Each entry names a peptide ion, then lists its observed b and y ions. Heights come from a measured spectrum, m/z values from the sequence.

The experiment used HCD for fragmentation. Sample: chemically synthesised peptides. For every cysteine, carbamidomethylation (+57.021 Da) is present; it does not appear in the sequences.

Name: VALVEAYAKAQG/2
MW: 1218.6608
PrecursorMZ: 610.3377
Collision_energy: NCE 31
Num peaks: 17
171.113 62 b2
204.098 5 y2
275.135 5 y3
284.197 100 b3
383.265 14 b4
403.230 27 y4
474.267 30 y5
512.308 5 b5
583.345 2 b6
637.330 28 y6
708.367 43 y7
746.408 2 b7
837.410 68 y8
936.479 30 y9
1016.578 6 b10
1049.563 10 y10
1120.600 4 y11

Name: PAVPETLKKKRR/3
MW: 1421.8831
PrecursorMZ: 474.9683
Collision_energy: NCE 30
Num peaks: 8
169.097 34 b2
175.119 6 y1
268.166 11 b3
465.322 4 y7 2+
529.843 1 y8 2+
578.370 100 y9 2+
627.904 31 y10 2+
663.422 32 y11 2+

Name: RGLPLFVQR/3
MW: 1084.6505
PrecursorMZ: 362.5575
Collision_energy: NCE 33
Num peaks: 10
175.119 31 y1
214.130 6 b2
303.178 22 y2
327.214 100 b3
402.246 34 y3
424.267 4 b4
537.351 24 b5
549.314 45 y4
662.398 7 y5
684.419 3 b6

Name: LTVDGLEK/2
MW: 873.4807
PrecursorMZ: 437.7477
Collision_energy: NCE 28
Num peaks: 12
147.113 4 y1
215.139 28 b2
276.155 12 y2
330.682 2 y6 2+
381.206 2 y7 2+
389.239 2 y3
429.234 1 b4
446.261 25 y4
486.256 3 b5
561.288 36 y5
660.356 100 y6
761.404 78 y7

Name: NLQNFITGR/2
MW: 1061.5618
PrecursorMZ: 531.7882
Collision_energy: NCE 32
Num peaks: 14
175.119 4 y1
228.134 23 b2
232.140 12 y2
333.188 36 y3
356.193 16 b3
418.225 3 y7 2+
446.272 35 y4
470.236 3 b4
474.767 2 y8 2+
593.341 34 y5
617.304 3 b5
707.383 89 y6
835.442 100 y7
948.526 2 y8

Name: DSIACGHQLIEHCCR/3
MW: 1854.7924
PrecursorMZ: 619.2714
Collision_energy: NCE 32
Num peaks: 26
175.119 3 y1
203.066 12 b2
316.150 11 b3
316.623 6 y4 2+
335.150 3 y2
381.145 2 y5 2+
387.187 4 b4
437.687 2 y6 2+
494.229 2 y7 2+
495.180 12 y3
558.258 4 y8 2+
626.787 15 y9 2+
632.239 22 y4
655.298 25 y10 2+
735.313 46 y11 2+
741.298 1 b7
761.282 28 y5
770.832 100 y12 2+
827.374 16 y13 2+
869.357 3 b8
870.890 2 y14 2+
874.366 16 y6
982.441 3 b9
987.450 20 y7
1115.508 14 y8
1309.589 2 y10

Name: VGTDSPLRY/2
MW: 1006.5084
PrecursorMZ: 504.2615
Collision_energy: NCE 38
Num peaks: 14
157.097 22 b2
182.081 3 y1
258.145 4 b3
274.663 8 y4 2+
318.179 1 y5 2+
338.182 8 y2
373.172 1 b4
451.266 8 y3
548.319 57 y4
635.351 100 y5
670.341 2 b7
750.378 29 y6
851.426 16 y7
908.447 59 y8

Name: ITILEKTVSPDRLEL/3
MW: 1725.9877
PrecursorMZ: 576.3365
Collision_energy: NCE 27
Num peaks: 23
132.102 5 y1
215.139 63 b2
328.223 7 b3
371.708 25 y6 2+
415.224 9 y7 2+
441.307 2 b4
530.330 5 y4
579.330 13 y10 2+
643.851 19 y11 2+
645.357 3 y5
677.390 1 b12 2+
700.393 51 y12 2+
742.409 38 y6
756.935 100 y13 2+
798.454 7 b14 2+
799.492 5 b7
807.459 60 y14 2+
829.441 27 y7
928.510 8 y8
985.593 1 b9
1029.557 12 y9
1157.652 3 y10
1286.695 2 y11

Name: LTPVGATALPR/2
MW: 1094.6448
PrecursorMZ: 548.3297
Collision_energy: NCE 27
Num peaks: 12
215.139 6 b2
272.172 2 y2
385.256 1 y3
441.264 100 y9 2+
456.293 2 y4
491.788 4 y10 2+
539.319 5 b6
557.341 5 y5
628.378 2 y6
685.399 26 y7
784.468 5 y8
881.520 19 y9

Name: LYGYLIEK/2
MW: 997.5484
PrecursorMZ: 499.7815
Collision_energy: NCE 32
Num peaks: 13
147.113 12 y1
276.155 31 y2
277.155 23 b2
334.176 70 b3
389.239 36 y3
443.239 3 y7 2+
497.239 14 b4
502.324 17 y4
610.324 5 b5
665.387 9 y5
722.408 100 y6
723.408 17 b6
885.472 45 y7